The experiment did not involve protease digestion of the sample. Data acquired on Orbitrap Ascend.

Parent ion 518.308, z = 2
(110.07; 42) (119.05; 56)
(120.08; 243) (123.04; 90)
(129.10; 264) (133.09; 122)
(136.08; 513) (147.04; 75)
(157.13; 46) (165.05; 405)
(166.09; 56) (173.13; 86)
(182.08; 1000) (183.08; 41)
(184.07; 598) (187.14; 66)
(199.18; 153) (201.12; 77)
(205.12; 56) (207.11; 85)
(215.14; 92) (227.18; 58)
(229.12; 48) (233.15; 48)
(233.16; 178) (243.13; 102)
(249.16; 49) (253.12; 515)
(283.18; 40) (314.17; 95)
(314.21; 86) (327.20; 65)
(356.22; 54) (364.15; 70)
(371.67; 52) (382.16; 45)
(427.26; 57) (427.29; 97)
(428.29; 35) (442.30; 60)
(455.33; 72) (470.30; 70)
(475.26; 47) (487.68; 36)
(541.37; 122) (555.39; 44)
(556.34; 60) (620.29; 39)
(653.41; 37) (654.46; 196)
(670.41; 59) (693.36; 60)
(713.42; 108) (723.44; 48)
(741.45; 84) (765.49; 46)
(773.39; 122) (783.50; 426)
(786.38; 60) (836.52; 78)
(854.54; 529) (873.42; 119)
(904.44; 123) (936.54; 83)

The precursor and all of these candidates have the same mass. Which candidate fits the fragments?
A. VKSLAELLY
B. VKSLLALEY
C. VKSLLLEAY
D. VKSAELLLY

Candidate C, VKSLLLEAY. Matched fragment ions of the b and y series: 5 for A, 5 for B, 9 for C and 4 for D.

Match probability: 0.99
Explained peaks: 182.08: y(1), 854.54: b(8), 253.12: y(2), 136.08: Imm-Y, 783.50: b(7), 654.46: b(6), 199.18: internal-LL-CO, 541.37: b(5), 243.13: internal-LE, 427.29: internal-SLLL, 314.17: internal-LEA, 215.14: internal-LE-CO, 314.21: internal-SLL, 173.13: internal-SL-CO, 936.54: y(8), 836.52: b(8)-H2O, 201.12: internal-SL, 364.15: y(3)-H2O, 442.30: internal-KSLL, 227.18: internal-LL, 427.26: internal-LLEA, 356.22: internal-LLE, 765.49: b(7)-H2O, 382.16: y(3), 428.29: b(4)